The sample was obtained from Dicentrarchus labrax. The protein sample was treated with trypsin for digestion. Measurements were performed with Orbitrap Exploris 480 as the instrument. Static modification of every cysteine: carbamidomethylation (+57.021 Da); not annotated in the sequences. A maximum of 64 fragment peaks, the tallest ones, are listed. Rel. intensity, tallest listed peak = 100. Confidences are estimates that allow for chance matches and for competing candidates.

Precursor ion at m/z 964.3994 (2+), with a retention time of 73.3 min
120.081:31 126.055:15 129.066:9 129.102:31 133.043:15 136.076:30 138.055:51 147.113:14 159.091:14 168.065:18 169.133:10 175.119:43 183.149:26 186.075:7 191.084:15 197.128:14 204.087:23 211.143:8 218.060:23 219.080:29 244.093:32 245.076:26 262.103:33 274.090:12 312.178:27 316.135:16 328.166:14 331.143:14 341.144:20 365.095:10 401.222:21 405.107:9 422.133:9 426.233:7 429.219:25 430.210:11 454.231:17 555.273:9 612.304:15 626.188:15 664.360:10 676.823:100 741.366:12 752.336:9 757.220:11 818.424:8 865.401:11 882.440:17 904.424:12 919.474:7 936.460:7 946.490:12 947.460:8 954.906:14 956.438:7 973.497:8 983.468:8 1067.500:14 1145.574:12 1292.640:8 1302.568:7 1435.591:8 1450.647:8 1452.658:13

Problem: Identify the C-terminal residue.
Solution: Aspartate (D).

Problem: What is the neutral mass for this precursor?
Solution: It comes to 1926.784 Da, via (m/z − 1.00728) × 2.

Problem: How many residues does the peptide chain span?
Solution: 17 residues.

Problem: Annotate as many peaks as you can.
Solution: 262.103 = y2 | 244.093 = y2-H2O | 219.080 = b2 | 245.076 = y2-NH3 | 429.219 = b4 | 401.222 = a4 | 341.144 = int PEN | 882.440 = b8 | 454.231 = int LPEN | 316.135 = b3 | 626.188 = y5 | 133.043 = immonium C(cam) | 191.084 = a2 | 757.220 = y6 | 865.401 = b8-NH3 | 365.095 = int M(+15.99)GC | 422.133 = y3 | 555.273 = int PENIT | 752.336 = b7-NH3 | 405.107 = y3-NH3 | 983.468 = b9 | 1435.591 = y13-CH4SO

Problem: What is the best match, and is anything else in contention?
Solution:
#1 M(+15.99)APLPENITSTMM(+15.99)GCQD (probable, 90%)
#2 M(+15.99)APLPENITSTM(+15.99)MGCQD (unlikely, 10%)

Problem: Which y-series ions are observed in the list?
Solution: y2, y3, y5 and y6.